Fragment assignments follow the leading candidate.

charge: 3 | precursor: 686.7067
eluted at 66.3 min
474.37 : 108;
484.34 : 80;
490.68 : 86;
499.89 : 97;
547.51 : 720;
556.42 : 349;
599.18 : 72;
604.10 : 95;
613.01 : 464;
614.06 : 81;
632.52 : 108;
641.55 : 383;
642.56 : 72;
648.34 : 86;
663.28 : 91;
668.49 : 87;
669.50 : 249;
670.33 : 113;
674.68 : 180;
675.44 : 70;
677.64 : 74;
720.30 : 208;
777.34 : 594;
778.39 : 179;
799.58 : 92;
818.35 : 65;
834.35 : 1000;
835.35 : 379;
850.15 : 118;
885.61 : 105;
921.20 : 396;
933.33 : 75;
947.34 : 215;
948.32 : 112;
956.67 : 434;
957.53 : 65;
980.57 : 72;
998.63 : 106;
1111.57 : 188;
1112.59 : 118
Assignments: 663.28 is y7+; 720.30 is y8+; 777.34 is y9+; 834.35 is y10+; 947.34 is y11+; 474.37 is y11++; 484.34 is b5+; 998.63 is b10+; 499.89 is b10++; 1111.57 is b11+; 556.42 is b11++; 613.01 is b12++; 641.55 is b13++; 799.58 is b17++; 850.15 is b18++; 885.61 is b19++; 921.20 is b20++; 956.67 is b21++; 980.57 is b10-H2O+; 547.51 is b11-H2O++; 632.52 is b13-H2O++; 778.39 is y9+ M+1; 835.35 is y10+ M+1; 948.32 is y11+ M+1; 1112.59 is b11+ M+1
Candidates:
1) ALADLKDAVTIIGGGDSTAAAK 99%
Chemical formula: C88H152N24O32
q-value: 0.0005

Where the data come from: Digestion: trypsin. Tandem mass spectra were obtained on LTQ Orbitrap Velos by means of CID fragmentation. Fragments were measured at unit resolution, so match them within 0.5 m/z.